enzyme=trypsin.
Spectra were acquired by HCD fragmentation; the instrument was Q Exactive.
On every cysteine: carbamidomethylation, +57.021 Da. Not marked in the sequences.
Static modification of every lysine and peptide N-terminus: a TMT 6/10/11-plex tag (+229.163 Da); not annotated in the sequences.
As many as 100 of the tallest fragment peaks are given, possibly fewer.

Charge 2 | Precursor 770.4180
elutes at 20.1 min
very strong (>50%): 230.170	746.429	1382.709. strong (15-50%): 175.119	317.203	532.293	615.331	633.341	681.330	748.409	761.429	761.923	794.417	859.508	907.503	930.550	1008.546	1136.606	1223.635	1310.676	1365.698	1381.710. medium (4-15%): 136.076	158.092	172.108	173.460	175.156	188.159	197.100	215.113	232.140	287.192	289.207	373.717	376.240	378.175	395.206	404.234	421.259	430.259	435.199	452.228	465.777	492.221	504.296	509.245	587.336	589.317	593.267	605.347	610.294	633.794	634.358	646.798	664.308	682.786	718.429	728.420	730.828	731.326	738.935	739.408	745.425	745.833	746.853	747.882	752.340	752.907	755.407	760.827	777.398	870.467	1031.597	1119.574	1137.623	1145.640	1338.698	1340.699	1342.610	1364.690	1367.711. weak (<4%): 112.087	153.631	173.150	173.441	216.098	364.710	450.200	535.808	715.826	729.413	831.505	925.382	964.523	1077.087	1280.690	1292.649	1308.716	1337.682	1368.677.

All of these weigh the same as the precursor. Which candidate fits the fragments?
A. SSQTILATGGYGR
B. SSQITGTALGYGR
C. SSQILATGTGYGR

Candidate A.

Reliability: 0.99
Marked peaks:
y1 175.119
y2 232.140
y3 395.206
y4 452.228
y5 509.245
y6 610.294
y7 681.330
y8 794.417
y9 907.503
y10 1008.546
y11 1136.606
y12 1223.635
b1 317.203
b2 404.234
b3 532.293
b4 633.341
b5 746.429
b6 859.508
b7 930.550
b8 1031.597
b10 1145.640
b11 1308.716
y1-17 158.092
y2-17 215.113
y3-17 378.175
y4-17 435.199
y5-17 492.221
y6-17 593.267
y7-17 664.308
y8-17 777.398
y11-17 1119.574
b4-18 615.331
b5-18 728.420
a1 289.207
a2 376.240
a3 504.296
a4 605.347
a5 718.429
internal SQ 216.098
imm R-17 112.087
imm Y 136.076
cleaved tag 230.170